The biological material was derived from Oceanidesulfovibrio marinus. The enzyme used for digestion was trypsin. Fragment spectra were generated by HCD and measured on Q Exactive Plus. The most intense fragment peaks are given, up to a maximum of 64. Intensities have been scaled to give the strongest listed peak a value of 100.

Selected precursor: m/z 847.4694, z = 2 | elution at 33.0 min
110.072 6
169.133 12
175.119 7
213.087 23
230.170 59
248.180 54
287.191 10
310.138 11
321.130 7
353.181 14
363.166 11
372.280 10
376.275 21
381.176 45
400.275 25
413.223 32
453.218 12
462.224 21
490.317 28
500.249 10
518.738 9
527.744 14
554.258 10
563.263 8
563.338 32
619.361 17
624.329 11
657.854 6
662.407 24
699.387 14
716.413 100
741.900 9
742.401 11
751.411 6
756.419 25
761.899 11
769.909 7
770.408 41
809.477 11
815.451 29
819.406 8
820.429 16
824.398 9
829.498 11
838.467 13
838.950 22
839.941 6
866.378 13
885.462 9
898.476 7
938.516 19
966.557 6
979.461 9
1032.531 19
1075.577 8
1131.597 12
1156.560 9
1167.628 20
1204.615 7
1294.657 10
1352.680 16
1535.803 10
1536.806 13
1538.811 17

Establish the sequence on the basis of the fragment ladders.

Precursor: m/z 847.4694; charge: 2+; neutral mass: 1692.924 Da.

For the y series, read from the C-terminus and start from water plus a proton (19.018):
y1 376.275: +357.257 = K(+229.16)
y2 490.317: +114.042 = N
y3 619.361: +129.044 = E
y4 756.419: +137.058 = H
y5 885.462: +129.043 = E
y6 1032.531: +147.069 = F
y7 1131.597: +99.066 = V
y8 1294.657: +163.060 = Y
Spacing between the final y ion and MH+: 399.27 = possibly A + V, or G + L/I, after taking off the terminal +229.16

b series, reading in from the N-terminus, initial value a proton (1.007):
b1 287.191: +286.184 = G with the terminal +229.16
b2 400.275: +113.084 = L/I
b3 563.338: +163.063 = Y
b4 662.407: +99.069 = V
b5 809.477: +147.070 = F
b6 938.516: +129.039 = E
b7 1075.577: +137.061 = H
b8 1204.615: +129.038 = E
Difference between MH+ less water and the last b ion: 471.31 = possibly K(+229.16) + N

The peptide matched here is [+229.1629]-GLYVFEHENK[+229.1629]; its mass is calculated as 1692.924 Da. Caveat: nothing in these steps tells L from I.

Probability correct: 99%
Interpreted peaks: imm H at 110.072; whole tag at 230.170; b1 at 287.191; a2 at 372.280; y1 at 376.275; b2 at 400.275; y2 at 490.317; b3 at 563.338; y3 at 619.361; b4 at 662.407; y4 at 756.419; b5 at 809.477; precursor-H2O 2+ at 838.467; precursor-NH3 2+ at 838.950; y5 at 885.462; b6 at 938.516; y6 at 1032.531; b7 at 1075.577; y7 at 1131.597; b8 at 1204.615; y8 at 1294.657